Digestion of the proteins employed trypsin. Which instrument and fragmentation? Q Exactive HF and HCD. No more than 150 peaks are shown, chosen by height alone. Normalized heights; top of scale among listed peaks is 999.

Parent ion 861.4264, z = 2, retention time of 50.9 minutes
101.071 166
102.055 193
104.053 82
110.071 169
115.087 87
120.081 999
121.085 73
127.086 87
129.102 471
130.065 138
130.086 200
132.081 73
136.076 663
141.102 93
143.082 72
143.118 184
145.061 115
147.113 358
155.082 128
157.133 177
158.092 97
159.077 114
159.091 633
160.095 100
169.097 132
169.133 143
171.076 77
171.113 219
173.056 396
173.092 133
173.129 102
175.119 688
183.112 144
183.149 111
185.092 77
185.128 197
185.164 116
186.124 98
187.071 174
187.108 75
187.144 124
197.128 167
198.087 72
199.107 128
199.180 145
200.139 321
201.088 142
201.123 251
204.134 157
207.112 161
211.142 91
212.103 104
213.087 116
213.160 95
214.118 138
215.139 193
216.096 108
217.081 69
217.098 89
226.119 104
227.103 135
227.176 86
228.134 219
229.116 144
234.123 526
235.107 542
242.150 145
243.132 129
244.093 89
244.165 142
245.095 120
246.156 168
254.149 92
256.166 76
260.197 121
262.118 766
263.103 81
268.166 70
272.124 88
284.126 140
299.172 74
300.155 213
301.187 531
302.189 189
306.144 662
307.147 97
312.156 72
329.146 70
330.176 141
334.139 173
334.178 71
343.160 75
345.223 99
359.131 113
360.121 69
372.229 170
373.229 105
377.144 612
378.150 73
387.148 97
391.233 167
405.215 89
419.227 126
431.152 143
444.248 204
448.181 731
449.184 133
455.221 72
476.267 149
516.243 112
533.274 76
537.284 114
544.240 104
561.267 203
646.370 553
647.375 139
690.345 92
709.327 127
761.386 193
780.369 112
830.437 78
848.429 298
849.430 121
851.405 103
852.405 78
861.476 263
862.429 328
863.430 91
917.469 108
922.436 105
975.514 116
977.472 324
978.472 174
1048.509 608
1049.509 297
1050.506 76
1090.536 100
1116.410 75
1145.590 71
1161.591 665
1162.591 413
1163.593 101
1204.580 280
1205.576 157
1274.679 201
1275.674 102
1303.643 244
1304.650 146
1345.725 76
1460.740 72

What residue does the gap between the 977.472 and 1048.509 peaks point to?
The gap is 71.037, which matches alanine (A), residue mass 71.037.

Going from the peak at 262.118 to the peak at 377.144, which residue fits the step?
Observed 115.026, residue mass 115.027, matched to aspartate (D).

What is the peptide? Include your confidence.
NFDAILAESDGIMVAR (confident, 99%)

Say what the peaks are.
[(175.119, "y1"), (246.156, "y2"), (345.223, "y3"), (476.267, "y4"), (646.370, "y6"), (848.429, "y8"), (977.472, "y9"), (1048.509, "y10"), (1161.591, "y11"), (1274.679, "y12"), (1345.725, "y13"), (1460.740, "y14"), (262.118, "b2"), (377.144, "b3"), (448.181, "b4"), (561.267, "b5"), (158.092, "y1-NH3"), (516.243, "y10-NH3++"), (359.131, "b3-H2O"), (360.121, "b3-NH3"), (431.152, "b4-NH3"), (544.240, "b5-NH3"), (234.123, "a2"), (533.274, "a5"), (300.155, "int(DAI)"), (334.139, "int(FDA)"), (102.055, "immonium E"), (104.053, "immonium M"), (120.081, "immonium F"), (121.085, "immonium F M+1"), (378.150, "b3 M+1"), (449.184, "b4 M+1"), (647.375, "y6 M+1"), (849.430, "y8 M+1"), (978.472, "y9 M+1"), (1049.509, "y10 M+1"), (1050.506, "y10 M+2"), (1162.591, "y11 M+1"), (1163.593, "y11 M+2"), (1275.674, "y12 M+1")]

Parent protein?
Pyruvate kinase (PCOR1329_LOCUS84705, A0ABN9YED9, Prorocentrum cordatum), residues 331 to 346 (other genes whose proteins hold it: 2).

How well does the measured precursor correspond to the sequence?
Error -4.2 ppm vs. calculated m/z 861.4300.